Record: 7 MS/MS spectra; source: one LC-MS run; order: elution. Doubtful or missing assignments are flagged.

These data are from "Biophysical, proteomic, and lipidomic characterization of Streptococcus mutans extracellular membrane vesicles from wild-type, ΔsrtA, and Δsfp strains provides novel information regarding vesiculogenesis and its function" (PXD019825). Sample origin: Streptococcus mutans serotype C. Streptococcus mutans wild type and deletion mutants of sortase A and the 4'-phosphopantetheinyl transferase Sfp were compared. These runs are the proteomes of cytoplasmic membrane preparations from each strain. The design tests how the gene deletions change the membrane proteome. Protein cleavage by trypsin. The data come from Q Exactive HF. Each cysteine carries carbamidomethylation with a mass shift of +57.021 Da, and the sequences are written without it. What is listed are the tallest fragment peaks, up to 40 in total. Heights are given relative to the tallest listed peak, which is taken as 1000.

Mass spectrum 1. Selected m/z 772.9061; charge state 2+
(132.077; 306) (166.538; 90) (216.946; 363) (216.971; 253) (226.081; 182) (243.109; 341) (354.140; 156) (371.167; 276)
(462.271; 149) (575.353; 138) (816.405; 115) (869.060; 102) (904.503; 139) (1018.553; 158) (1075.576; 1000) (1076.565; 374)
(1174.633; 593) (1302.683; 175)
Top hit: NQQVGNSEIITSVR (prob. 99%)
Assigned peaks: 226.081 -> b2-NH3, 243.109 -> b2, 354.140 -> b3-NH3, 371.167 -> b3, 462.271 -> y4, 575.353 -> y5, 904.503 -> y8, 1018.553 -> y9, 1075.576 -> y10, 1174.633 -> y11, 1302.683 -> y12

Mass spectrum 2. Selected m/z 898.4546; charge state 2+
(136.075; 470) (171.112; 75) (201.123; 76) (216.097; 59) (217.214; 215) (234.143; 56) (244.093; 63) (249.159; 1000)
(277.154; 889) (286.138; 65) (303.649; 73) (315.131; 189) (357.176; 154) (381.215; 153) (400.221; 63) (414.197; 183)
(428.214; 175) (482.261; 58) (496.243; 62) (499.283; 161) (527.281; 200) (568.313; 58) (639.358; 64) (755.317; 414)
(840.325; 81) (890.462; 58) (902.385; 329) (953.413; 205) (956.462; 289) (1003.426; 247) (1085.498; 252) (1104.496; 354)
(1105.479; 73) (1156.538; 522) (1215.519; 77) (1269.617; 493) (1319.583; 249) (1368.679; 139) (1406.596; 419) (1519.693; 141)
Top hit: LGADAVIAEGMEAGGHIGK (prob. 99%)
Assigned peaks: 171.112 -> b2, 244.093 -> int GAD, 286.138 -> int DAV, 315.131 -> int GADA, 357.176 -> b4, 400.221 -> a5, 428.214 -> b5, 499.283 -> a6, 527.281 -> b6, 568.313 -> y6, 639.358 -> y7, 956.462 -> y10, 1085.498 -> y11, 1156.538 -> y12, 1269.617 -> y13, 1368.679 -> y14
Likely co-fragmented peptide: LYISSQTTFGSDDFSK, charge 2, m/z 898.42; its peaks: 234.143 -> y2, 277.154 -> b2, 381.215 -> y3, 755.317 -> y7, 902.385 -> y8, 1406.596 -> y13, 1519.693 -> y14

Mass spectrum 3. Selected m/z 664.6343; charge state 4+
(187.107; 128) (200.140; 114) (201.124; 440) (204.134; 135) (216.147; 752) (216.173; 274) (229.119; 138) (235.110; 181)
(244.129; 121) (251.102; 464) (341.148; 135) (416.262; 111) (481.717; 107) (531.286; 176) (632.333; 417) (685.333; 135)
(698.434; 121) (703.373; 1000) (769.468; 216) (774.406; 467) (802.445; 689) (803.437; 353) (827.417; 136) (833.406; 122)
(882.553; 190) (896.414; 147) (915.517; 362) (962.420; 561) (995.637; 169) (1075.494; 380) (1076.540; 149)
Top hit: DLDKITTGLHPDQLIILAARPAVGK (prob. 90%)
Assigned peaks: 187.107 -> y2-NH3, 201.124 -> a2, 204.134 -> y2, 229.119 -> b2, 341.148 -> int PDQ, 698.434 -> y7, 769.468 -> y8, 774.406 -> b14++, 827.417 -> b8-NH3, 882.553 -> y9, 995.637 -> y10

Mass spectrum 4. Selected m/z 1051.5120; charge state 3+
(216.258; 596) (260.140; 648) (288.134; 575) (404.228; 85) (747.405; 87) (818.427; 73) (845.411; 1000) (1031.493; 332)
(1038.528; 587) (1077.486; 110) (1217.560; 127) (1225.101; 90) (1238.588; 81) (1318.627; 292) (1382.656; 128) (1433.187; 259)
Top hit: TWTQSTEKDFRPLLMTWWPSQETQR (prob. 90%)
Assigned peaks: 260.140 -> a2, 288.134 -> b2, 404.228 -> y3, 845.411 -> y7, 1031.493 -> y8, 1038.528 -> y16++, 1077.486 -> b9, 1217.560 -> y9, 1318.627 -> y10, 1382.656 -> y22++, 1433.187 -> y23++

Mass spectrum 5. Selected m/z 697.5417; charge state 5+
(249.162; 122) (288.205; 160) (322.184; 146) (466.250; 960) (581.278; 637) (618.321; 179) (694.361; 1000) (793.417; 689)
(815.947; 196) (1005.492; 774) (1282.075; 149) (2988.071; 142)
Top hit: ALHDNFSIKEGLM[Oxidation]TTIHAYTGDQMVLDGPHR (prob. 45%) or ALHDNFSIKEGLMTTIHAYTGDQM[Oxidation]VLDGPHR (prob. 10%) or other (prob. 45%)
Assigned peaks for the first candidate: 322.184 -> b3, 466.250 -> y4, 581.278 -> y5, 694.361 -> y6, 793.417 -> y7

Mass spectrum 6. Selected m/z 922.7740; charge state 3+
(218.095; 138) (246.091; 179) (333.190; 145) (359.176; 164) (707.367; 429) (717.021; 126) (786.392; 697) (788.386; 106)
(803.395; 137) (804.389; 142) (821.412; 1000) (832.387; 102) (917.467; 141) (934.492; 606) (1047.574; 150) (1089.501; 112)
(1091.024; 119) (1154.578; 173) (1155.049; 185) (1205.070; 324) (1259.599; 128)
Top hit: LGFTVSFSNNYMENDLLNSSSIASR (prob. 60%) or other (prob. 40%)
Assigned peaks: 333.190 -> y3, 707.367 -> y7, 803.395 -> y8-H2O, 804.389 -> y8-NH3, 821.412 -> y8, 917.467 -> y9-NH3, 934.492 -> y9, 1047.574 -> y10

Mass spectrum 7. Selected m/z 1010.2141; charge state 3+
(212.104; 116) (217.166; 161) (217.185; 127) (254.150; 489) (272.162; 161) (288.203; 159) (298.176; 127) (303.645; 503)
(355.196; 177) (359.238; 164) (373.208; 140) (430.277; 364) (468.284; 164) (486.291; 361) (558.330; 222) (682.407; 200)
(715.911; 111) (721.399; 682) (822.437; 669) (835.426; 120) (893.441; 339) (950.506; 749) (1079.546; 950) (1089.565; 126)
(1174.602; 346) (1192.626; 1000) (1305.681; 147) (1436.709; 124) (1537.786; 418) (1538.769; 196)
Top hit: ASLITPVPGGVGPMTITMLLEQTYQAALR (prob. 85%) or other (prob. 15%)
Assigned peaks: 212.104 -> int PGG, 254.150 -> b3-H2O, 272.162 -> b3, 288.203 -> y2, 298.176 -> int TPV, 359.238 -> y3, 430.277 -> y4, 468.284 -> b5-H2O, 486.291 -> b5, 558.330 -> y5, 682.407 -> b7, 721.399 -> y6, 822.437 -> y7, 950.506 -> y8, 1079.546 -> y9, 1174.602 -> y10-H2O, 1192.626 -> y10, 1537.786 -> y13